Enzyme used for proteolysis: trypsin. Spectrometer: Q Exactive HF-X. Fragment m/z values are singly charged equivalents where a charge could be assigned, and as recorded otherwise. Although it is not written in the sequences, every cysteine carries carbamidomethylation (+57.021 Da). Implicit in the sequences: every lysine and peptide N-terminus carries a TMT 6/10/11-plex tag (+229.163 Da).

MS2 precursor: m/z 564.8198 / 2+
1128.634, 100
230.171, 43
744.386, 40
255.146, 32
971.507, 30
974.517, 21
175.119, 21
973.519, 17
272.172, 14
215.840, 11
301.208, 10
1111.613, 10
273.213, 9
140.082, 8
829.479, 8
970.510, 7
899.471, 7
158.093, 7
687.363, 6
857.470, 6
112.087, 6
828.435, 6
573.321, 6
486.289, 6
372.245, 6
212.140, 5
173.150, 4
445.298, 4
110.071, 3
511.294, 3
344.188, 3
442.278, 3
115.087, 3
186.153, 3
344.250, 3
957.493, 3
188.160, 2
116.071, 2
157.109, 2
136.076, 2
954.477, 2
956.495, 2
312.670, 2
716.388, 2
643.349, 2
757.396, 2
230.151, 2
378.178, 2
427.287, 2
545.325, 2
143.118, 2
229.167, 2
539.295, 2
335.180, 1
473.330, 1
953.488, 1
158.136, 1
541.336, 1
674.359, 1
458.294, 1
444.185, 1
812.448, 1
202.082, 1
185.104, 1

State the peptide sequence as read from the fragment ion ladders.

Neutral precursor mass: 1127.625 Da, from m/z 564.8198 at charge 2+.

For the y series, read from the C-terminus and start from water plus a proton (19.018):
y1 175.119: +156.101 = R
y2 272.172: +97.053 = P
y4 442.278: +170.106 = possibly A + V, or G + L/I (order not shown)
y6 643.349: +201.071 = possibly N + S (order not shown)
y7 757.396: +114.047 = N
y8 828.435: +71.039 = A
Last y ion to whole peptide (MH+): 300.20 = A with the terminal +229.16

b ladder from the N-terminus, baseline proton = 1.007:
b1 301.208: +300.201 = A with the terminal +229.16
b2 372.245: +71.037 = A
b3 486.289: +114.044 = N
b4 573.321: +87.032 = S
b5 687.363: +114.042 = N
b6 744.386: +57.023 = G
b7 857.470: +113.084 = L/I
(MH+ - H2O) less the final b ion: 253.15 = possibly P + R (order not shown)

The peptide assignment is AANSNGLPR, for which the calculated mass is 1127.625 Da. Caveat: nothing in these steps tells L from I.

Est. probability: 99%
Fragment assignments:
175.119	y1
272.172	y2
442.278	y4
643.349	y6
757.396	y7
828.435	y8
301.208	b1
372.245	b2
486.289	b3
573.321	b4
687.363	b5
744.386	b6
857.470	b7
157.109	y1-H2O
158.093	y1-NH3
255.146	y2-NH3
539.295	y5-NH3
273.213	a1
344.250	a2
458.294	a3
545.325	a4
716.388	a6
829.479	a7
1128.634	parent
112.087	R-NH3 immonium
230.171	tag ion